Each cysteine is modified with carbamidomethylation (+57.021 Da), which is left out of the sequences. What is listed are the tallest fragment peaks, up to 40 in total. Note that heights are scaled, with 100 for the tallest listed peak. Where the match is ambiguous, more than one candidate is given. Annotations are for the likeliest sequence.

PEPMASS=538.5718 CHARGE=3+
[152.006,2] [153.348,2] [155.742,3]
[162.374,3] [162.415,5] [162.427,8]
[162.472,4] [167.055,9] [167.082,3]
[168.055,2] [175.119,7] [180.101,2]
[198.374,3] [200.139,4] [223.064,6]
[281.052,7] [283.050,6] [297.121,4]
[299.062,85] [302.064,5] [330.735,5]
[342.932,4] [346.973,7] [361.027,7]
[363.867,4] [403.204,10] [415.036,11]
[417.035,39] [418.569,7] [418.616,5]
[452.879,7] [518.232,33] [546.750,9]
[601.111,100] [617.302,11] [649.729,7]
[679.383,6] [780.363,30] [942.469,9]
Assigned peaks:
y1 +R	175.119
y3 +NN	403.204
y4 +D	518.232
y5 +V	617.302
y6 +Y	780.363
Top hit: DDKAWAM[Oxidation]YVDNNR, fairly high
Modifications: oxidation on M7 | Monoisotopic mass: 1612.6940 Da | Precursor error: -0.3 ppm | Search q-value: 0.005

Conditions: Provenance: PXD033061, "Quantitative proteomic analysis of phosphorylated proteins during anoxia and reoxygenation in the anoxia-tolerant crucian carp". The specimen is from Carassius carassius. Recorded for this sample: material: brain; extract: phosphopeptides (TiO2 enrichment). Enzyme: trypsin. Acquisition was done on Q Exactive.